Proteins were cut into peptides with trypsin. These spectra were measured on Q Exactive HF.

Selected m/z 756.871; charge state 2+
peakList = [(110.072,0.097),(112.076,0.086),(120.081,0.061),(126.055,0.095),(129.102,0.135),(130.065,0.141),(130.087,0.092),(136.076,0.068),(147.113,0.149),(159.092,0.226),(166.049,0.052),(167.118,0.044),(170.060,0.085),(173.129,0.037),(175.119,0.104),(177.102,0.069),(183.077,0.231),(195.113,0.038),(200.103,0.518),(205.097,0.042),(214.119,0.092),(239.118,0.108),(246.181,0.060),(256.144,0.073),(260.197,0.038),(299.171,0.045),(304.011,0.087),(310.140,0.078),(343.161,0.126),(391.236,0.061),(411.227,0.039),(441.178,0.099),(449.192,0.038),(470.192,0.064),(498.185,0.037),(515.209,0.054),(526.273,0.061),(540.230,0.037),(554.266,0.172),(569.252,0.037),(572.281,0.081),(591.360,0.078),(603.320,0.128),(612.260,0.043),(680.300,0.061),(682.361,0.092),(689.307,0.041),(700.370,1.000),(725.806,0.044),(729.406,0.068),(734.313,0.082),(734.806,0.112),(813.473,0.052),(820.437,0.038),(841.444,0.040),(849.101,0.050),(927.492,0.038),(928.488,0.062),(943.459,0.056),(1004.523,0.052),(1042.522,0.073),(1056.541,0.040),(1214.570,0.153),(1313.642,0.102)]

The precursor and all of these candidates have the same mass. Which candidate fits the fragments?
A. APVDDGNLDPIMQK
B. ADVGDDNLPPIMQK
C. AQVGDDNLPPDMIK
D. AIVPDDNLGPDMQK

Choice C, AQVGDDNLPPDMIK.

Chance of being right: 0.99
Fragment assignments: y6 at 700.370, b2 at 200.103, b2-NH3 at 183.077, int PPDMI at 554.266, y11 at 1214.570, y1 at 147.113, y1-H2O at 129.102, y5 at 603.320, int DNL at 343.161, y12 at 1313.642, int PPDM at 441.178, y6-H2O at 682.361, y1-NH3 at 130.087, int PPD at 310.140, y9 at 1042.522, y3 at 391.236, b3 at 299.171, int PP-CO at 167.118, y8 at 927.492, int PP at 195.113, y2 at 260.197